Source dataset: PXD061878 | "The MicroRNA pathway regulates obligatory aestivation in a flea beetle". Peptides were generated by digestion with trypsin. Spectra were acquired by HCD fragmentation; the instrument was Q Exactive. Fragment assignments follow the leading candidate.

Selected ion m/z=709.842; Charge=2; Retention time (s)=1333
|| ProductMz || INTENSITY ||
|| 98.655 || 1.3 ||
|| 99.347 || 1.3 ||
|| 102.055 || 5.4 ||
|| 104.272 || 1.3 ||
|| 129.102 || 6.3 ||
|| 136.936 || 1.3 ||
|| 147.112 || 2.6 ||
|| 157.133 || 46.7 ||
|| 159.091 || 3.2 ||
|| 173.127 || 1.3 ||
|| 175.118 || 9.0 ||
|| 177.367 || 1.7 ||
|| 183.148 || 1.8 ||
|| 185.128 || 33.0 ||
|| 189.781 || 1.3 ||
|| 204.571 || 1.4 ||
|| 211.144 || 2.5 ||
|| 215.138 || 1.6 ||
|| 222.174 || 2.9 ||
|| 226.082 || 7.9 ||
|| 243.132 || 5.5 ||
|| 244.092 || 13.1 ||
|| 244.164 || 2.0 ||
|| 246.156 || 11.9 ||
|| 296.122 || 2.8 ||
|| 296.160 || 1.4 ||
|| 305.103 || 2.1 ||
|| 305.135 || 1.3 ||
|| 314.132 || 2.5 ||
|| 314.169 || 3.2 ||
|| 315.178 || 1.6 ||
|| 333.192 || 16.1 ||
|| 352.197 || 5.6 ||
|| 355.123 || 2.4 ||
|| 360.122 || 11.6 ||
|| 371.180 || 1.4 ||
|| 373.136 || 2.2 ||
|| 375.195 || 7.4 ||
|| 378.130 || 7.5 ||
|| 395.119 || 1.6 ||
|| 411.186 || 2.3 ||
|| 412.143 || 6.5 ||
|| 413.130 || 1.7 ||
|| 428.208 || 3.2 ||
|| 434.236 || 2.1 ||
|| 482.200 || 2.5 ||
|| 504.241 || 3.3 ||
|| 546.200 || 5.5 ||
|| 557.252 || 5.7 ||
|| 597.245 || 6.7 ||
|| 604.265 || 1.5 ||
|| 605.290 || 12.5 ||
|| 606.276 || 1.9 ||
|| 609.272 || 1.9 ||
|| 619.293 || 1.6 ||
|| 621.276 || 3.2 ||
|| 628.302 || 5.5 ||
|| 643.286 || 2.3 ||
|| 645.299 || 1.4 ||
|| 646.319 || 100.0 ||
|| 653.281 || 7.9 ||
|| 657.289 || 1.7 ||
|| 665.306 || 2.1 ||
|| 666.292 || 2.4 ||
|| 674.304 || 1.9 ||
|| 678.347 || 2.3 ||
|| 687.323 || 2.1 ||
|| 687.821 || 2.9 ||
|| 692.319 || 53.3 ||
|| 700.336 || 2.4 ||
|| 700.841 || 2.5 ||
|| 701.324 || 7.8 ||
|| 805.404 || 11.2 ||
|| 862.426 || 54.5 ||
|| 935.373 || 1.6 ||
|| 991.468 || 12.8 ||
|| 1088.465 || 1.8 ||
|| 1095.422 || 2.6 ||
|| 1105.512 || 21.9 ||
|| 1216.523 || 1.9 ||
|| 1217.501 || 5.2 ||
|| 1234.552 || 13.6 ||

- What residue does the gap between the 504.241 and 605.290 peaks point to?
  That is a gap of 101.049, so it matches threonine (T) (residue mass 101.048).

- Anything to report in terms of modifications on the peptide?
  None.

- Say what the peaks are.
  m/z 102.055: immonium E
m/z 157.133: a2
m/z 175.118: y1
m/z 185.128: b2
m/z 215.138: LE-CO internal
m/z 226.082: EN-H2O internal
m/z 243.132: LE internal
m/z 244.092: EN internal
m/z 246.156: y2
m/z 296.160: b3-H2O
m/z 314.169: b3
m/z 355.123: ENE-H2O internal
m/z 373.136: ENE internal
m/z 375.195: y3
m/z 411.186: b4-NH3
m/z 428.208: b4
m/z 504.241: y4
m/z 557.252: b5
m/z 597.245: b6-NH3
m/z 605.290: y5
m/z 609.272: y11-NH3²⁺
m/z 674.304: y6-H2O
m/z 692.319: y6
m/z 700.841: p-H2O²⁺
m/z 701.324: p-NH3²⁺
m/z 805.404: y7
m/z 862.426: y8
m/z 991.468: y9
m/z 1105.512: y10
m/z 1234.552: y11

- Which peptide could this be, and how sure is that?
  ALENEGLSTEEAR
Match confidence: firm, 99%